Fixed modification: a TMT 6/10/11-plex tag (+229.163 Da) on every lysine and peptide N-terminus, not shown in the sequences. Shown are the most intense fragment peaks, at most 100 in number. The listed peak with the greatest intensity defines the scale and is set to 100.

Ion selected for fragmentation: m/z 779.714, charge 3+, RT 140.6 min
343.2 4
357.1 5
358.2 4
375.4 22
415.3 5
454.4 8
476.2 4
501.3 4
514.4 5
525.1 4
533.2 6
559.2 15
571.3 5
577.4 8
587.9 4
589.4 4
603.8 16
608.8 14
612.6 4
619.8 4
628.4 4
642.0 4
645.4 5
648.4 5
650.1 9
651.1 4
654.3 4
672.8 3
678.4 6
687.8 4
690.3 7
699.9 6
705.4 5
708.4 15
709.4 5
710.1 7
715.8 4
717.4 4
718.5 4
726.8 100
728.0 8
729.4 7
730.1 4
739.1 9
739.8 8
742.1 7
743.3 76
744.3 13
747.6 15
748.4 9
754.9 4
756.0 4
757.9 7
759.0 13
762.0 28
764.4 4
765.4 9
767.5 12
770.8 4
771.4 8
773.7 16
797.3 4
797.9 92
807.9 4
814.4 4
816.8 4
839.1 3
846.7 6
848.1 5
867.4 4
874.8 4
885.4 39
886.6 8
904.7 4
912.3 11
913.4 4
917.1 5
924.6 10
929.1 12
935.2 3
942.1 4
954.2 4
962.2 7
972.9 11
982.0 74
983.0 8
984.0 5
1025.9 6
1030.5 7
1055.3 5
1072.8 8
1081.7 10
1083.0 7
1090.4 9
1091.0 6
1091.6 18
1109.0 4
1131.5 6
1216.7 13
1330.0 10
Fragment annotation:
- y3, 375.4
- y9, 885.4
- y11^2, 577.4
- y18^2, 912.3
- b2, 415.3
- b12^2, 726.8
- b17^2, 924.6
- b18^2, 982.0
- y9-H2O, 867.4
- b18-H2O^2, 972.9
- y7 or b6, 743.3
- y15^2 or b14^2, 797.9
- prec-H2O^3, 773.7
- y9 13C, 886.6
Call: GQVGGDVNVEMDAAPGVDLSR plus a sodium ion in place of a proton (+21.982 Da), site not determined
Estimated probability: 0.90
Other candidates: nothing close

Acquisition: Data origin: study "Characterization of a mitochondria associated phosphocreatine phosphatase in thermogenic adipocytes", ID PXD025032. Source organism: Mus musculus. Enzyme: trypsin. Acquisition: CID on Orbitrap Fusion Lumos. The fragment scans are low resolution (about ±0.5 m/z).